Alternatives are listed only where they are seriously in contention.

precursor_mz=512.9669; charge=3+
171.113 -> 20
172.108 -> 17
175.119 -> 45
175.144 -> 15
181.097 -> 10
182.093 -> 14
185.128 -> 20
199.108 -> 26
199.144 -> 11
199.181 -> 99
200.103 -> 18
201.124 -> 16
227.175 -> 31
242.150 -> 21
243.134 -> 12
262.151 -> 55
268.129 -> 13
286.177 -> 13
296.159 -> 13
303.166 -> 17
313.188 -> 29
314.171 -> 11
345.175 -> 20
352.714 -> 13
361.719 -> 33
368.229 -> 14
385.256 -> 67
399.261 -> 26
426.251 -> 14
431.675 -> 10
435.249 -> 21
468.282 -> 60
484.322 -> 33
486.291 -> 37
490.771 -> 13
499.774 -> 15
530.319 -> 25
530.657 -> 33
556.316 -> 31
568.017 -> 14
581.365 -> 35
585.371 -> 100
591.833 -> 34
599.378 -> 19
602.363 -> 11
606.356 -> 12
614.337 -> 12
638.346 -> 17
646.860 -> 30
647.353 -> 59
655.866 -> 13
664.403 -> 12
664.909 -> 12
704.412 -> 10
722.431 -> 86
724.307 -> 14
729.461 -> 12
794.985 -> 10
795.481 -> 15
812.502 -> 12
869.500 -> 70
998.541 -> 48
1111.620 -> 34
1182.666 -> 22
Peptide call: ILQALEFHTVPLR (high, 99%)
Molecular formula: C72H117N19O18 | Theoretical neutral mass: 1535.8824 Da | Error: -2.3 ppm | Intensity explained: 63% | Cleavages seen: 10 of 12 | Neutral mass: 1535.879 Da
Fragment annotation: 172.108 = QA-CO internal | 175.119 = y1 | 185.128 = AL internal | 199.181 = a2 | 200.103 = QA internal | 201.124 = TV internal | 227.175 = b2 | 242.150 = LQ internal | 243.134 = LE internal | 296.159 = ALE-H2O internal | 313.188 = LQA internal | 314.171 = ALE internal | 352.714 = y6-H2O^2 | 361.719 = y6^2 | 368.229 = y3-NH3 | 385.256 = y3 | 426.251 = y7-H2O^2 | 435.249 = y7^2 | 484.322 = y4 | 490.771 = y8-H2O^2 | 499.774 = y8^2 | 556.316 = y9^2 | 585.371 = y5 | 591.833 = y10^2 | 646.860 = y11-H2O^2 | 647.353 = y11-NH3^2 | 655.866 = y11^2 | 722.431 = y6 | 869.500 = y7 | 998.541 = y8 | 1111.620 = y9 | 1182.666 = y10

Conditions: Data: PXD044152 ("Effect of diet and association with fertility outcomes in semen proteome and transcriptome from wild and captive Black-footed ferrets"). Organism: Mustela nigripes. The sample: material: semen (pooled by diet group); method: C18 nanoLC 60 min, Orbitrap Exploris 480, data-dependent acquisition. Cleavage enzyme: trypsin.